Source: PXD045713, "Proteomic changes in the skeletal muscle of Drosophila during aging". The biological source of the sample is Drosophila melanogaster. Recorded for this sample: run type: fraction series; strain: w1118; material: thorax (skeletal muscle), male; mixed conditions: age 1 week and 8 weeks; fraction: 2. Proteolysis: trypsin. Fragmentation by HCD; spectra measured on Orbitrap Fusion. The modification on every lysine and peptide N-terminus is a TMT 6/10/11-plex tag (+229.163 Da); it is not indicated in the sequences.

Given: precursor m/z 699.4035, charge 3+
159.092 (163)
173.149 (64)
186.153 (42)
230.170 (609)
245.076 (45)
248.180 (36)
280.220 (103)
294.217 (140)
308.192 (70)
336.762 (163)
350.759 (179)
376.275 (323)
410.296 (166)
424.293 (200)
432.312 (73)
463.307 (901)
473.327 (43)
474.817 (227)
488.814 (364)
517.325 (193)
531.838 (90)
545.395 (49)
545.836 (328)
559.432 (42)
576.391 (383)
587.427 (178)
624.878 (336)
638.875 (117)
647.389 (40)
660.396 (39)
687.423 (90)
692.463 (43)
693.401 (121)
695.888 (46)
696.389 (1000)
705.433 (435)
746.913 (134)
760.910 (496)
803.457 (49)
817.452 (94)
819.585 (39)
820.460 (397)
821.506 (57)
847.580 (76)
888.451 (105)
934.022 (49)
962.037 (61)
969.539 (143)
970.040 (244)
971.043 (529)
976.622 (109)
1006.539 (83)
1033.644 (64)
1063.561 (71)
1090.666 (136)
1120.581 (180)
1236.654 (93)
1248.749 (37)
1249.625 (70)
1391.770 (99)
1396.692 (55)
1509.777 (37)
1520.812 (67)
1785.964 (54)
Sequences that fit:
1) KLFEGGWDEISK [99%]
Chemical formula: C89[13C]12H157N18[15N]3O26
Precursor error: -1.7 ppm
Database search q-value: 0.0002
Precursor neutral mass: 2095.189 Da
Peak assignments: 376.275 = y1; 463.307 = y2; 576.391 = y3; 705.433 = y4; 820.460 = y5; 1006.539 = y6; 1063.561 = y7; 1120.581 = y8; 1249.625 = y9; 1396.692 = y10; 1509.777 = y11; 587.427 = b1; 294.217 = b1++; 350.759 = b2++; 847.580 = b3; 424.293 = b3++; 976.622 = b4; 488.814 = b4++; 1033.644 = b5; 517.325 = b5++; 1090.666 = b6; 545.836 = b6++; 638.875 = b7++; 1391.770 = b8; 696.389 = b8++; 1520.812 = b9; 760.910 = b9++; 817.452 = b10++; 687.423 = y4-H2O; 559.432 = a1; 819.585 = a3; 693.401 = precursor-H2O+++; 245.076 = internal DE; 159.092 = Imm-W; 230.170 = whole tag